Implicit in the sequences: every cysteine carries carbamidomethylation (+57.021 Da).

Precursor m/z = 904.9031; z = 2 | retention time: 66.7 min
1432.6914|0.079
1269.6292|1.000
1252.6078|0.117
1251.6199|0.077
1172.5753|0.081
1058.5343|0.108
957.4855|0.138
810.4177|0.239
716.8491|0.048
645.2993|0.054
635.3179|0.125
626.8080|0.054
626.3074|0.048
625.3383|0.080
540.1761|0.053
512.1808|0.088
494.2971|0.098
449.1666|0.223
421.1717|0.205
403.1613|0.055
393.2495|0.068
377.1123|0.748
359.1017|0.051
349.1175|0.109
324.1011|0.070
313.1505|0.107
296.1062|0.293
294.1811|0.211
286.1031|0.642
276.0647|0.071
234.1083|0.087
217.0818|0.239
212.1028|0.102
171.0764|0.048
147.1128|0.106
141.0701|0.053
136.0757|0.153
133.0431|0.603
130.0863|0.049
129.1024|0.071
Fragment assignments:
147.1128: y1 +K
294.1811: y2 +F
393.2495: y3 +V
494.2971: y4 +T
625.3383: y5 +M
810.4177: y7 +GQ
957.4855: y8 +F
1058.5343: y9 +T
1172.5753: y10 +N
1269.6292: y11 +P
635.3179: y11^2
1432.6914: y12 +Y
716.8491: y12^2
217.0818: b2 +TD
377.1123: b3 +C
540.1761: b4 +Y
129.1024: y1-18
130.0863: y1-17
1251.6199: y11-18
1252.6078: y11-17
626.3074: y11-18^2
626.8080: y11-17^2
359.1017: b3-18
349.1175: a3
512.1808: a4
212.1028: int. PN
276.0647: int. DC
296.1062: int. CY-28
313.1505: int. PNT
324.1011: int. CY
645.2993: int. PNTFGQ
133.0431: imm C(cam)
136.0757: imm Y
Peptide call: TDCYPNTFGQMTVFK [0.99]
Modifications: only the fixed ones | Chemical formula: C80H117N19O25S2 | Monoisotopic mass: 1807.7909 Da | Precursor error: +0.4 ppm | Cleavages seen: 12 of 14 | Organism: Porites lobata | Order not fixed by the main ion series: T1-D2, G9-Q10

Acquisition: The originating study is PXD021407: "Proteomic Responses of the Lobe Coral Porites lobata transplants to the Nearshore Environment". Sample species: Porites lobata. The sample: material: coral fragment; extract: host S9 post-mitochondrial protein fraction, tryptic digest. Cleavage enzyme: trypsin. Instrument: Q Exactive, HCD.